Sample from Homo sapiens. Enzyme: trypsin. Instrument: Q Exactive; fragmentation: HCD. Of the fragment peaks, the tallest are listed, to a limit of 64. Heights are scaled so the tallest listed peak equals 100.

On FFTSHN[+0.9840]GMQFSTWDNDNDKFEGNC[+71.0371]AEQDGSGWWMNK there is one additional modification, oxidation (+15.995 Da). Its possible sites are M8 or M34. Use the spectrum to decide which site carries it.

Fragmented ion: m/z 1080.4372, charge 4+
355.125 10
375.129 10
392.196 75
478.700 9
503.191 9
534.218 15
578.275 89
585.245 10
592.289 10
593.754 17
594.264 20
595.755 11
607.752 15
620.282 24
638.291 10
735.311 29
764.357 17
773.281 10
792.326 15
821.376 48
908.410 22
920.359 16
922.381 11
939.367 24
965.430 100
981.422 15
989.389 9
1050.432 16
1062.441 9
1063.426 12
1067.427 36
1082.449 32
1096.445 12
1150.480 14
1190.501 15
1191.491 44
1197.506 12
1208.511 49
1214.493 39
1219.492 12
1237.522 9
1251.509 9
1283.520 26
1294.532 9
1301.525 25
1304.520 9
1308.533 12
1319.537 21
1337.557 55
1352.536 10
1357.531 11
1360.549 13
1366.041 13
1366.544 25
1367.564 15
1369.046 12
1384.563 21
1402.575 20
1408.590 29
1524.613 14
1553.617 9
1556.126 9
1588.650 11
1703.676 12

M8 is the site: FFTSHN[+0.9840]GM[+15.9949]QFSTWDNDNDKFEGNC[+71.0371]AEQDGSGWWMNK. Take y3 at 392.196, y4 at 578.275 and y8 at 965.430: this evidence fits M8 and not M34.

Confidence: 0.98
Fragment assignments: 392.196 y3; 578.275 y4; 764.357 y5; 821.376 y6; 908.410 y7; 965.430 y8; 1208.511 y10; 1337.557 y11; 1408.590 y12; 1251.509 y21++; 1308.533 y22++; 1366.041 y23++; 620.282 b5; 735.311 b6; 792.326 b7; 939.367 b8; 1067.427 b9; 534.218 b9++; 1214.493 b10; 607.752 b10++; 1301.525 b11; 1402.575 b12; 1588.650 b13; 1703.676 b14; 1283.520 b21++; 1369.046 b23++; 1556.126 b26++; 1062.441 y9-H2O; 1063.426 y9-NH3; 1190.501 y10-H2O; 1191.491 y10-NH3; 595.755 y10-H2O++; 1319.537 y11-H2O; 1357.531 y23-NH3++; 1237.522 b11-CH4SO; 1384.563 b12-H2O; 1360.549 b23-NH3++; 592.289 a5; 503.191 int C[+71.0371]AEQ; 1366.544 y23++ M+1